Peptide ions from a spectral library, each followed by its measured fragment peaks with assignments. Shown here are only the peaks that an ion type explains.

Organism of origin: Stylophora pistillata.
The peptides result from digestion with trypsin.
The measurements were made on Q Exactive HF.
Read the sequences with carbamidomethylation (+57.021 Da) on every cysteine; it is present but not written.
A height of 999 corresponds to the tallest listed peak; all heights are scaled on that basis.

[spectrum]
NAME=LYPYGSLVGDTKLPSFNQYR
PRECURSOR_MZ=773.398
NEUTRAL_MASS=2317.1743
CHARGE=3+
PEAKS
120.081 <75> imm(F)
136.075 <743> imm(Y)
175.119 <48> y1
230.149 <92> int(TK)
233.128 <504> int(YP-CO)
249.159 <749> a2
261.123 <160> int(YP)
277.154 <146> b2
318.145 <159> int(PYG)
338.184 <31> y2
343.232 <37> int(TKL)
402.197 <27> int(GDTK)
405.175 <119> int(PYGS)
456.220 <137> y7 2+
466.238 <47> y3
512.764 <27> y8 2+
518.260 <125> int(PYGSL)
617.328 <104> int(PYGSLV)
627.333 <41> y10 2+
627.831 <46> y10 2+ isotope
681.346 <75> y18 3+
713.362 <71> y12 2+
727.347 <37> y5
762.891 <109> y13 2+
814.384 <43> y6
862.950 <40> y15 2+
882.953 <33> y16-NH3 2+
891.463 <229> y16 2+
911.435 <999> y7
972.989 <83> y17 2+
973.489 <182> y17 2+ isotope
1013.009 <46> y18-NH3 2+
1021.519 <334> y18 2+
1024.520 <178> y8
1152.613 <48> y9
1253.663 <35> y10
1368.683 <28> y11
1425.703 <132> y12
1426.712 <194> y12 isotope
1524.781 <27> y13
Assignment confidence: 0.99

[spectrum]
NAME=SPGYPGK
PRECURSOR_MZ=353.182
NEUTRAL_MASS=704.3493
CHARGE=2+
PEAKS
127.087 <37> int(PG-CO)
129.102 <240> y1-H2O
130.086 <78> y1-NH3
136.076 <65> imm(Y)
147.113 <175> y1
155.081 <132> int(PG)
157.097 <395> a2
185.092 <155> b2
186.124 <32> y2-H2O
187.108 <45> y2-NH3
204.134 <88> y2
224.103 <55> b3-H2O
242.113 <85> b3
283.176 <80> y3-H2O
301.186 <935> y3
309.665 <999> y6 2+
318.144 <136> int(PGY)
464.249 <101> y4
472.219 <46> int(PGYPG)
521.271 <481> y5
618.324 <95> y6
Assignment confidence: 0.99

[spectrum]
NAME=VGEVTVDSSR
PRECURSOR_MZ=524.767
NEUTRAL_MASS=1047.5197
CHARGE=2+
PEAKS
102.055 <83> imm(E)
129.102 <127> a2
157.097 <331> b2
175.119 <120> y1
187.071 <131> int(GE)
229.118 <90> int(EV)
286.139 <608> b3
349.183 <407> y3
464.209 <398> y4
563.277 <375> y5
664.326 <999> y6
763.391 <479> y7
892.437 <135> y8
949.454 <348> y9
Assignment confidence: 0.99

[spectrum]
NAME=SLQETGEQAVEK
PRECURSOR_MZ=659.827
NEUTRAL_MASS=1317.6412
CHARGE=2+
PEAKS
101.071 <341> imm(Q)
129.102 <254> y1-H2O
130.086 <98> y1-NH3
147.113 <237> y1
173.129 <999> a2
201.123 <385> b2
258.108 <139> int(QE)
258.144 <111> y2-H2O
276.155 <204> y2
329.182 <182> b3
375.222 <116> y3
446.261 <134> y4
550.763 <435> y10-H2O 2+
557.295 <94> y5-NH3
574.322 <205> y5
760.381 <640> y7
861.431 <652> y8
972.464 <130> y9-H2O
990.474 <765> y9
1101.500 <305> y10-NH3
1118.527 <295> y10
Assignment confidence: 0.99

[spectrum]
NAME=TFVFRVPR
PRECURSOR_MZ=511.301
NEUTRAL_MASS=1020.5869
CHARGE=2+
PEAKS
120.081 <618> imm(F)
175.119 <408> y1
221.129 <999> a2
249.123 <478> b2
255.146 <86> y2-NH3
272.171 <163> y2
348.191 <98> b3
371.240 <77> y3
651.362 <96> b5
657.383 <497> y5-NH3
750.431 <86> b6
756.451 <719> y6-NH3
773.481 <136> y6
Assignment confidence: 0.95

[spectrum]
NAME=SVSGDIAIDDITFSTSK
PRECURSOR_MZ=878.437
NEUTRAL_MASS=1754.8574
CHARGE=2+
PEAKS
120.081 <29> imm(F)
145.061 <31> int(SG)
147.113 <26> y1
159.113 <507> a2
185.129 <31> int(IA)
187.108 <333> b2
201.124 <39> int(DI-CO)
229.118 <33> int(DI)
234.144 <65> y2
260.088 <372> int(SGD)
274.141 <78> b3
313.151 <39> b4-H2O
335.191 <63> y3
357.178 <26> int(GDIA)
373.172 <92> int(SGDI)
415.182 <31> int(AIDD)
422.224 <167> y4
428.178 <210> b5-H2O
446.188 <183> b5
531.278 <89> a6
541.262 <115> b6-H2O
559.273 <49> b6
569.294 <148> y5
612.298 <90> b7-H2O
630.309 <52> b7
652.331 <26> y6-H2O
670.340 <241> y6
783.424 <98> y7
869.428 <25> p-H2O 2+
898.453 <144> y8
995.470 <24> y9-H2O
1013.479 <660> y9
1108.544 <32> y10-H2O
1126.563 <669> y10
1179.586 <41> y11-H2O
1197.600 <999> y11
1310.685 <218> y12
1425.714 <77> y13
1482.729 <130> y14
1551.751 <30> y15-H2O
1569.766 <333> y15
Assignment confidence: 0.99